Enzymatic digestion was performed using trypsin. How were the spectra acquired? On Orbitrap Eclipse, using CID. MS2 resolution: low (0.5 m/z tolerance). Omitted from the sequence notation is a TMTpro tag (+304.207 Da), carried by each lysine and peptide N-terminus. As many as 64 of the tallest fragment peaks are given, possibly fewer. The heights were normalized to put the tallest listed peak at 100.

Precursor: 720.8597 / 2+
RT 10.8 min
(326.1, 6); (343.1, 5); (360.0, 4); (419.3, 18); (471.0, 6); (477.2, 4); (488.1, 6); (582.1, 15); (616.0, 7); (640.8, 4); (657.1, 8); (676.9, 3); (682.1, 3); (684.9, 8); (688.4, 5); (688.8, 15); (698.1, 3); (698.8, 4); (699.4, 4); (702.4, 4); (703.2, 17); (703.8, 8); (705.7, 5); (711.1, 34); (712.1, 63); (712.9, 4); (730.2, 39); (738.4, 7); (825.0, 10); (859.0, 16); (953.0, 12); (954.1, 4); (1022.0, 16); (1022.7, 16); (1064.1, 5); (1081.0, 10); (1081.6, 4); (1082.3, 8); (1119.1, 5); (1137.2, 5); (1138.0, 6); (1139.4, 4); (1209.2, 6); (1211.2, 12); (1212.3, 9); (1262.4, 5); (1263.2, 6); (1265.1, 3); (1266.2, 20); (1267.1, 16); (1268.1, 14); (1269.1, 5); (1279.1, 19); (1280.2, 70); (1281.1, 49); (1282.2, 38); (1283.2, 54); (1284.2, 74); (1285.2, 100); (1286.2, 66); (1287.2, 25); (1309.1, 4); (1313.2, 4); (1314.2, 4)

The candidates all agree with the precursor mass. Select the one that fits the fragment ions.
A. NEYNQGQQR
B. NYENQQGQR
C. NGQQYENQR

The answer is B. How many b and y ions does each candidate match? 9 for A, 13 for B and 3 for C.

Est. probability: 99%
Ion assignments:
712.1	p-18^2
730.2	y_6
711.1	b_3
419.3	b_1
859.0	y_7
582.1	b_2
825.0	b_4
616.0	y_5
488.1	y_4
343.1	y_3-17
360.0	y_3